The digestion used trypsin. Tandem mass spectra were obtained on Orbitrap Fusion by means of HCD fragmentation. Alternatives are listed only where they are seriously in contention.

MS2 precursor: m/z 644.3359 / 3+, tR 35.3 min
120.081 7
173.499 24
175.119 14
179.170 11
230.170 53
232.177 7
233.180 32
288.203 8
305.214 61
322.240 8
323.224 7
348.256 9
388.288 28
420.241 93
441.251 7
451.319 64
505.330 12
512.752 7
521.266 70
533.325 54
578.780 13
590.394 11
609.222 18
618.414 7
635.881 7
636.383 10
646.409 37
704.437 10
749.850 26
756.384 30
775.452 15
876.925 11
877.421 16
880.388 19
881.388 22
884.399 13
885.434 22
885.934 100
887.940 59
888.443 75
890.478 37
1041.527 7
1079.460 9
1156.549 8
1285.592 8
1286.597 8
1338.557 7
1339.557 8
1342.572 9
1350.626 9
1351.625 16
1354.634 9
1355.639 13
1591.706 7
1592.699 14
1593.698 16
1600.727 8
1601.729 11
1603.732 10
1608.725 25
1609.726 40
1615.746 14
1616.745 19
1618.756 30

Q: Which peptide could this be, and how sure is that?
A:
1. [TMTpro]-DLLEDC[Carbamidomethyl]C[Carbamidomethyl]NRK[TMTpro] (prob. 0.99)

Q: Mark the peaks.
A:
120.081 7 none
173.499 24 none
175.119 14 none
179.170 11 none
230.170 53 none
232.177 7 none
233.180 32 none
288.203 8 none
305.214 61 intact tag
322.240 8 none
323.224 7 none
348.256 9 none
388.288 28 none
420.241 93 b1
441.251 7 y4^2
451.319 64 y1
505.330 12 a2
512.752 7 y5-NH3^2
521.266 70 y5^2
533.325 54 b2
578.780 13 y6^2
590.394 11 y2-NH3
609.222 18 none
618.414 7 a3
635.881 7 none
636.383 10 none
646.409 37 b3
704.437 10 y3-NH3
749.850 26 none
756.384 30 y9^2
775.452 15 b4
876.925 11 none
877.421 16 none
880.388 19 none
881.388 22 none
884.399 13 none
885.434 22 none
885.934 100 none
887.940 59 none
888.443 75 none
890.478 37 b5
1041.527 7 y5
1079.460 9 none
1156.549 8 y6
1285.592 8 y7
1286.597 8 y7 13C
1338.557 7 none
1339.557 8 none
1342.572 9 none
1350.626 9 none
1351.625 16 none
1354.634 9 none
1355.639 13 none
1591.706 7 none
1592.699 14 none
1593.698 16 none
1600.727 8 none
1601.729 11 none
1603.732 10 none
1608.725 25 none
1609.726 40 none
1615.746 14 none
1616.745 19 none
1618.756 30 none